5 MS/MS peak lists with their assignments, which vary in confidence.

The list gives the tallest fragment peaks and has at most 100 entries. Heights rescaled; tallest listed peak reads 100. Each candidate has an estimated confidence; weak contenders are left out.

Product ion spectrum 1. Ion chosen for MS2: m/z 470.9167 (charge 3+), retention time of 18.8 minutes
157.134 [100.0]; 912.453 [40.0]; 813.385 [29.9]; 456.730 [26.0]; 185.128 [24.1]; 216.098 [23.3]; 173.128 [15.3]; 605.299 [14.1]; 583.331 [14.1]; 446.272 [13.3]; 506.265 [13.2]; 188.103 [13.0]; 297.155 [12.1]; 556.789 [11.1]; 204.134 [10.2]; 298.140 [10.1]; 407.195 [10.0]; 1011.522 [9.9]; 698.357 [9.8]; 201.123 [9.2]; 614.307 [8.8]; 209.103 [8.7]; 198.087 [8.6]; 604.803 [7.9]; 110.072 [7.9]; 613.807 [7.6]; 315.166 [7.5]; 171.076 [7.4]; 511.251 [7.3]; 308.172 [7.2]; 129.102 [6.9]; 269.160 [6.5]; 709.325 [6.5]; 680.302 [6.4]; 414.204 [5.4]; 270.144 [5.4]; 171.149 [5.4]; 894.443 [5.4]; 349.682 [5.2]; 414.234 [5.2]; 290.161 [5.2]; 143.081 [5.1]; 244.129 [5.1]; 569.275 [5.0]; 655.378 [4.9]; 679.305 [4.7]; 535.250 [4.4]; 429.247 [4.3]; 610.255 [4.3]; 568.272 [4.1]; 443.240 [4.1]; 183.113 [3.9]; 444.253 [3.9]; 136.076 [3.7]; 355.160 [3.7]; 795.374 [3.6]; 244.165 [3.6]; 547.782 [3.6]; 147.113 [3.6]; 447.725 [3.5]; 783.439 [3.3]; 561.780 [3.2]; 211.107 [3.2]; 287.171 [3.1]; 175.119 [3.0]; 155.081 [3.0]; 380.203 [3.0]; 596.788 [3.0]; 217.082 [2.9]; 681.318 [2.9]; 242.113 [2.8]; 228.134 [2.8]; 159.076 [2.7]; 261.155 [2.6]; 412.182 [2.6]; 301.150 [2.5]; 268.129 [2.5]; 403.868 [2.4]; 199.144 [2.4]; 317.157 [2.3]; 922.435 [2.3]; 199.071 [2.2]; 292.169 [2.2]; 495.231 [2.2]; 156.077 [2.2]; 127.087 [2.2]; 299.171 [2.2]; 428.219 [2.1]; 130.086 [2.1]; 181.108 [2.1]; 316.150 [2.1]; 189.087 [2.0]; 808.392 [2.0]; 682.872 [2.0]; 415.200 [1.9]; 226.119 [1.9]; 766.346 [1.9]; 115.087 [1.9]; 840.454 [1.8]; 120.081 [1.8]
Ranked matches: {"ALNTVVDDHK[GG]GK": 0.98}
Elemental formula: C59H99N19O21
Residues the ladder does not order: A1-L2
Fragment assignments:
147.113,y1
204.134,y2
446.272,y3
583.331,y4
292.169,y4²⁺
698.357,y5
349.682,y5²⁺
813.385,y6
407.195,y6²⁺
912.453,y7
456.730,y7²⁺
1011.522,y8
506.265,y8²⁺
556.789,y9²⁺
613.807,y10²⁺
185.128,b2
299.171,b3
129.102,y1-H2O
130.086,y1-NH3
429.247,y3-NH3
795.374,y6-H2O
894.443,y7-H2O
447.725,y7-H2O²⁺
547.782,y9-H2O²⁺
604.803,y10-H2O²⁺
605.299,y10-NH3²⁺
157.134,a2
171.149,internal-VV-CO
173.128,internal-TV-CO
183.113,internal-TV-H2O
188.103,internal-NT-CO
198.087,internal-NT-H2O
199.144,internal-VV
201.123,internal-TV
216.098,internal-NT
228.134,internal-LN
297.155,internal-NTV-H2O
315.166,internal-NTV
380.203,internal-HK[GG]
414.234,internal-NTVV
495.231,internal-DHK[GG]
610.255,internal-DDHK[GG]
110.072,imm(H)
614.307,y10²⁺ 13C

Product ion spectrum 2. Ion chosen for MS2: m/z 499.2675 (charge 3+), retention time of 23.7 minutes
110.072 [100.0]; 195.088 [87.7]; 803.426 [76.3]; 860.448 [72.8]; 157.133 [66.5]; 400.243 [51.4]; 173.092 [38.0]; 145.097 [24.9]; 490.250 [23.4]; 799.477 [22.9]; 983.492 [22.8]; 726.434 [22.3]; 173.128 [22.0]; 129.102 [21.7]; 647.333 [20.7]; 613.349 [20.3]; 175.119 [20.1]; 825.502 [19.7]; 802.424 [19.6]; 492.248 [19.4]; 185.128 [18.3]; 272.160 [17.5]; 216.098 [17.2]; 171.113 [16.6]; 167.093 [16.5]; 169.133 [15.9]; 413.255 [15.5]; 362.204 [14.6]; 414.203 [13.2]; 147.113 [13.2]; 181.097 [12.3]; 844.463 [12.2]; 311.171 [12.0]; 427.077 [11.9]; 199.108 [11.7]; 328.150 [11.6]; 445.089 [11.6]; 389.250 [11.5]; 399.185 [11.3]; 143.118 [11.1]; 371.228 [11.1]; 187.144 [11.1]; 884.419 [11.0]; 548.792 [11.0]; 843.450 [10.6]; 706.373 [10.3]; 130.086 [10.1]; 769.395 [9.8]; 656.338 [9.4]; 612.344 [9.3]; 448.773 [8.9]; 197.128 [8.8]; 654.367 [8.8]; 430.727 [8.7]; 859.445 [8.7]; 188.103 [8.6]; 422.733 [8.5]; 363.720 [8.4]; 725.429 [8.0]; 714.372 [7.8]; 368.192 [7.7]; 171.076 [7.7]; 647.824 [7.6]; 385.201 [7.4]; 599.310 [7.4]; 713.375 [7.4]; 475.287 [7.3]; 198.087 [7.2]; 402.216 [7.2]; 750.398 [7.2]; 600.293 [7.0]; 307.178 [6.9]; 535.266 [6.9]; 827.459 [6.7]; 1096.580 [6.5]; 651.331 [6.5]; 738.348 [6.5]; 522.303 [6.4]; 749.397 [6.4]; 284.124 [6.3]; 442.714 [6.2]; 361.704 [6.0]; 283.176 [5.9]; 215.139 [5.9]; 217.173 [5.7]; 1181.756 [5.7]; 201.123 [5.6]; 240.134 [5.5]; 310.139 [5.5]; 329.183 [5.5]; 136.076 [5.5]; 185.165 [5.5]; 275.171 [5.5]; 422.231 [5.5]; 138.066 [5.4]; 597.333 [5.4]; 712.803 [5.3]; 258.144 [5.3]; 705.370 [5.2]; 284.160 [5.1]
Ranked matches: {"ALNTIVDDHK[GG]QK": 0.99}
Elemental formula: C63H106N20O22
Residues the ladder does not order: A1-L2
Fragment assignments:
147.113,y1
275.171,y2
654.367,y4
769.395,y5
385.201,y5²⁺
884.419,y6
442.714,y6²⁺
983.492,y7
492.248,y7²⁺
1096.580,y8
548.792,y8²⁺
599.310,y9²⁺
656.338,y10²⁺
185.128,b2
490.250,b9²⁺
129.102,y1-H2O
130.086,y1-NH3
258.144,y2-NH3
647.333,y10-H2O²⁺
647.824,y10-NH3²⁺
157.133,a2
311.171,internal-LNT-H2O
329.183,internal-LNT
110.072,imm(H)

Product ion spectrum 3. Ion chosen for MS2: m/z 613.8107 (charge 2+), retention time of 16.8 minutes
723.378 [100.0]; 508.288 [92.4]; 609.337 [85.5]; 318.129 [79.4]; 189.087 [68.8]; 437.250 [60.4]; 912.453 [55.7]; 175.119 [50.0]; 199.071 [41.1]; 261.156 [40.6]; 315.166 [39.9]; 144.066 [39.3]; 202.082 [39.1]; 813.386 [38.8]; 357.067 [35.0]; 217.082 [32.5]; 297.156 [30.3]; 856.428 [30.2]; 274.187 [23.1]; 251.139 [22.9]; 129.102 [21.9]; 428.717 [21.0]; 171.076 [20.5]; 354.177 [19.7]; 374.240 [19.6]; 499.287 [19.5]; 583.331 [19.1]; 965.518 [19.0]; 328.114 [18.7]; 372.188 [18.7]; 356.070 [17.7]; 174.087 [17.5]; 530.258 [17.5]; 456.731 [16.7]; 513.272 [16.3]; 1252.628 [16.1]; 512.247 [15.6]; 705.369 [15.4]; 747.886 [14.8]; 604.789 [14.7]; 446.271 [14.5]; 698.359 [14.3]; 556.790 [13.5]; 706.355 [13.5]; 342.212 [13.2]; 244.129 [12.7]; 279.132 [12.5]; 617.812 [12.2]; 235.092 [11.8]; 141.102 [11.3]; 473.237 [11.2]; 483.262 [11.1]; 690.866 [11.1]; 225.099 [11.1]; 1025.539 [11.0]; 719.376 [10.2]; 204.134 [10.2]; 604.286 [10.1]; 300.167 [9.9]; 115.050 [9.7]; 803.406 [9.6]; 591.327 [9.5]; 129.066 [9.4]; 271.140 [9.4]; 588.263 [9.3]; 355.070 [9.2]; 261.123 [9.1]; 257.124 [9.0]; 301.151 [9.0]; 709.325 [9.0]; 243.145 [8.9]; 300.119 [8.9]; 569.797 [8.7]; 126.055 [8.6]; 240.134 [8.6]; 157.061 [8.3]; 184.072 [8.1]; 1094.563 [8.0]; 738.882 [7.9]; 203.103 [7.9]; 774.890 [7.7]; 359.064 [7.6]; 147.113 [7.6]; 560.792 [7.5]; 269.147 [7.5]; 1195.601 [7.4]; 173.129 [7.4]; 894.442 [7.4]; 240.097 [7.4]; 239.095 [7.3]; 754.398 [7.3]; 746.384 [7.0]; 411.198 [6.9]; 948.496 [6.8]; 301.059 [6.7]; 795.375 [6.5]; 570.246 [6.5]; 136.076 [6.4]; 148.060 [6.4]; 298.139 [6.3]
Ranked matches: {"NTVVDDHK[GG]GK": 0.65, "NTVVDDHKGK[GG]": 0.30}
Fragment assignments under the best match:
147.113,y1
204.134,y2
446.271,y3
583.331,y4
698.359,y5
813.386,y6
912.453,y7
456.731,y7²⁺
556.790,y9²⁺
315.166,b3
512.247,b8²⁺
129.102,y1-H2O
795.375,y6-H2O
894.442,y7-H2O
1094.563,y9-H2O
199.071,b2-NH3
297.156,b3-H2O
298.139,b3-NH3

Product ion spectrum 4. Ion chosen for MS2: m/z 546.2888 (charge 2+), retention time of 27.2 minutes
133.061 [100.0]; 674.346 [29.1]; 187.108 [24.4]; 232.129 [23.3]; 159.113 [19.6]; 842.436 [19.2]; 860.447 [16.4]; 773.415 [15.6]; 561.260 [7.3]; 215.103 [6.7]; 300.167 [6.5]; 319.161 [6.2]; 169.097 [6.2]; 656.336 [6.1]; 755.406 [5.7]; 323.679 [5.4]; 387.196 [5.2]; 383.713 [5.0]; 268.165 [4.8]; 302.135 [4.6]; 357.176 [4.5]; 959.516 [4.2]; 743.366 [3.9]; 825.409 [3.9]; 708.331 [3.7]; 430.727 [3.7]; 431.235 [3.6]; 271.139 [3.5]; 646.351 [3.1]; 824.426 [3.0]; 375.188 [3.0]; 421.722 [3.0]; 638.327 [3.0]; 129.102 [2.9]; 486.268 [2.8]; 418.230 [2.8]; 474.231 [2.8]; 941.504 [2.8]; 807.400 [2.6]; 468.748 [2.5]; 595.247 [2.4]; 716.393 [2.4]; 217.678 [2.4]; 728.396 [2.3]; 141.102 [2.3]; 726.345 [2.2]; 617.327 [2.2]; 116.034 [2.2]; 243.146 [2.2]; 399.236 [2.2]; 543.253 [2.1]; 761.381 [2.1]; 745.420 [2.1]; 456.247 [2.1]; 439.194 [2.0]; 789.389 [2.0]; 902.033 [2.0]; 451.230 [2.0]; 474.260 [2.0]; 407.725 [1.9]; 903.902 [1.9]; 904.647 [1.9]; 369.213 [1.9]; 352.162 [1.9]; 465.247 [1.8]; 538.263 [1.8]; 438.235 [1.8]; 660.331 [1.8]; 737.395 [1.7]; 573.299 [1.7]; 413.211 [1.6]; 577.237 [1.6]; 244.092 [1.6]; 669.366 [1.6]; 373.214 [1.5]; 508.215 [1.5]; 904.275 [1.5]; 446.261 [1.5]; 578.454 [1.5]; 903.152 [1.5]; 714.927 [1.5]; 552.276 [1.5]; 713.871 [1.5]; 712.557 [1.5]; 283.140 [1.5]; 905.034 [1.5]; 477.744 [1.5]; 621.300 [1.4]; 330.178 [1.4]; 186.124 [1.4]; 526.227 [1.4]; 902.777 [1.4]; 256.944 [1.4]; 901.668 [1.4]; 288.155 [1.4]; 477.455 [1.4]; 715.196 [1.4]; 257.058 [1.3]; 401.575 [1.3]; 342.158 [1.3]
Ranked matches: {"GK[GG]SSSIVSVN": 0.99}
Elemental formula: C44H78N14O18
Residues the ladder does not order: G1-K2
Fragment assignments:
133.061,y1
232.129,y2
319.161,y3
418.230,y4
300.167,b2
387.196,b3
474.231,b4
561.260,b5
674.346,b6
773.415,b7
860.447,b8
430.727,b8²⁺
959.516,b9
116.034,y1-NH3
215.103,y2-NH3
302.135,y3-NH3
283.140,b2-NH3
543.253,b5-H2O
656.336,b6-H2O
755.406,b7-H2O
842.436,b8-H2O
421.722,b8-H2O²⁺
941.504,b9-H2O
646.351,a6
745.420,a7
159.113,internal-VS-CO
169.097,internal-VS-H2O
187.108,internal-VS
288.155,internal-SSI
330.178,internal-K[GG]S
375.188,internal-SSSI

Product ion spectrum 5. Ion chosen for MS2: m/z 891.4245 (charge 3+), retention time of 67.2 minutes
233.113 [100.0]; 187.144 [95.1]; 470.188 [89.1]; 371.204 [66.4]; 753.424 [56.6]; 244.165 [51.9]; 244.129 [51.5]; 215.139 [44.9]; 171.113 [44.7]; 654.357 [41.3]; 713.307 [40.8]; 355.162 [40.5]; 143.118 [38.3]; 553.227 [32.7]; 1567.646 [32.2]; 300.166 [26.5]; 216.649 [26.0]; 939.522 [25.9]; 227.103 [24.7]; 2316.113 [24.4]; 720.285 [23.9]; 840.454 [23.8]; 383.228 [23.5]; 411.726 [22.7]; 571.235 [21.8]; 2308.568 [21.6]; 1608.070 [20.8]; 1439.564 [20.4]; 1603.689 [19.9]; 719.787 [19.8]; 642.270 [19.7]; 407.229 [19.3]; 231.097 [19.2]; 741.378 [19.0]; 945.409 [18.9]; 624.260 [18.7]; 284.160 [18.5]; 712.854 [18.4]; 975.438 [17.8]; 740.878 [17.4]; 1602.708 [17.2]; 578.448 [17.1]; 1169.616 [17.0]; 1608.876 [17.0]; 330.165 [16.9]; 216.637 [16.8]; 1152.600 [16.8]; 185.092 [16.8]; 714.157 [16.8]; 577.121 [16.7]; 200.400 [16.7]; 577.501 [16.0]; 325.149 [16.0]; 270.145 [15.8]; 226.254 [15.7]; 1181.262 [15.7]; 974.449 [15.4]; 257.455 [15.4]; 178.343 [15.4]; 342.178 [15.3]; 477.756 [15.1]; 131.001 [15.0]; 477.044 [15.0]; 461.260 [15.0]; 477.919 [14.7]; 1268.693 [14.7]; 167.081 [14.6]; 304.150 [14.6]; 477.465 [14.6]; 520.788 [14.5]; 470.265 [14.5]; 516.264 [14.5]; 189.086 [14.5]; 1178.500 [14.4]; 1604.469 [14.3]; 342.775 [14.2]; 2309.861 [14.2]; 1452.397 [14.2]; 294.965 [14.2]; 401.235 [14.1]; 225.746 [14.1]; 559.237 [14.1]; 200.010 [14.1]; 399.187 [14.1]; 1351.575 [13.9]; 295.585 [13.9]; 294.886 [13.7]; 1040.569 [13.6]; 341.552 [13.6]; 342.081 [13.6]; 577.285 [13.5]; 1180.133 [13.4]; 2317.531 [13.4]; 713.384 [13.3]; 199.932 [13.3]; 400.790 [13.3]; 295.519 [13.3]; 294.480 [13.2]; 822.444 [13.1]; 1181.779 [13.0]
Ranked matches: {"GK[GG]APSVVSVTEVSNEEPEQDTAAVD": 0.99}
Elemental formula: C110H178N30O47
Residues the ladder does not order: G1-K2, P4-V6, S13-E16, P17-A22, V24-D25
Fragment assignments:
233.113,y2
304.150,y3
945.409,y9
300.166,b2
371.204,b3
654.357,b6
753.424,b7
840.454,b8
939.522,b9
470.265,b9²⁺
1040.569,b10
520.788,b10²⁺
1169.616,b11
1268.693,b12
822.444,b8-H2O
411.726,b8-H2O²⁺
461.260,b9-H2O²⁺
1152.600,b11-NH3
244.129,internal-TAA
284.160,internal-PSV
330.165,internal-VTE
355.162,internal-PEQ
383.228,internal-PSVV
470.188,internal-NEEP
571.235,internal-PEQDT
642.270,internal-PEQDTA

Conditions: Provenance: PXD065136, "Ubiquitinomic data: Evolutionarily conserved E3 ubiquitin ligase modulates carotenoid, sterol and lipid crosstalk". The analysed material came from Phaffia rhodozyma. The protein sample was treated with trypsin for digestion. Instrument and fragmentation method: Q Exactive HF-X, HCD.